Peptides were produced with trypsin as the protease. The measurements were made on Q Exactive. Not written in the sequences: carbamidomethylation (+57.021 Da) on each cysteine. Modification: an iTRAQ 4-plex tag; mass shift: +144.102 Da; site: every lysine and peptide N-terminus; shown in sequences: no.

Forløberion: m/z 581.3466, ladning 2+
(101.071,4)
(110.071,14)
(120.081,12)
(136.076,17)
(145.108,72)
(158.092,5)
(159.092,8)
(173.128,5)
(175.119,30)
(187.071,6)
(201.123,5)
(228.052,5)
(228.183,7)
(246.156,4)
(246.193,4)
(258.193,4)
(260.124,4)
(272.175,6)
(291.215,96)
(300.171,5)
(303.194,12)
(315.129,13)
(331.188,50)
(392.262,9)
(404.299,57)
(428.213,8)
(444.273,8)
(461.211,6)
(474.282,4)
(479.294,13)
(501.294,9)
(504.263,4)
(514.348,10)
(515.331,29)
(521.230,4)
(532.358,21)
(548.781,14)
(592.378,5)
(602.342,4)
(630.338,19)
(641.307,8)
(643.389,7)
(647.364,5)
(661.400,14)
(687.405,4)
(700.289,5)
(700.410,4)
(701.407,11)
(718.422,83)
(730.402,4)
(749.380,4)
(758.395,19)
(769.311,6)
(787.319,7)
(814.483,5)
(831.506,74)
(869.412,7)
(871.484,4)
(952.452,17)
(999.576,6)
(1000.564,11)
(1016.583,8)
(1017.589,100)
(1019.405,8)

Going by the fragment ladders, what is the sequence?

The 2+ precursor at m/z 581.3466 corresponds to a neutral mass of 1160.679 Da.

Reading the y ions from the C-terminus, with water plus a proton (19.018) as the start:
y1 291.215: +272.197 = K(+144.10)
y2 404.299: +113.084 = L/I
y3 532.358: +128.059 = Q
y4 661.400: +129.042 = E
y5 718.422: +57.022 = G
y6 831.506: +113.084 = L/I
Step from the final y ion to the whole peptide (MH+): 330.18 = W with the terminal +144.10

Beginning at a proton (1.007), read the b ions from the N-terminus:
b1 331.188: +330.181 = W with the terminal +144.10
b2 444.273: +113.085 = L/I
b3 501.294: +57.021 = G
b4 630.338: +129.044 = E
b5 758.395: +128.057 = Q
b6 871.484: +113.089 = L/I
Final b -> MH+ less water: 272.19 = K(+144.10)

The peptide comes out as WLGEQLK, calculated mass 1160.680 Da. The mass differences alone cannot distinguish L from I.

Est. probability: 99%
Peaks accounted for: 291.215: y(1) | 718.422: y(5) | 831.506: y(6) | 145.108: cleaved tag | 404.299: y(2) | 331.188: b(1) | 515.331: y(3)-17 | 532.358: y(3) | 630.338: b(4) | 758.395: b(5) | 661.400: y(4) | 315.129: int(GEQ) | 303.194: a(1) | 514.348: y(3)-18 | 501.294: b(3) | 428.213: int(LGEQ) | 444.273: b(2) | 159.092: Imm-W | 643.389: y(4)-18 | 187.071: int(GE) | 814.483: y(6)-17 | 602.342: a(4) | 101.071: Imm-Q | 871.484: b(6) | 700.410: y(5)-18 | 730.402: a(5)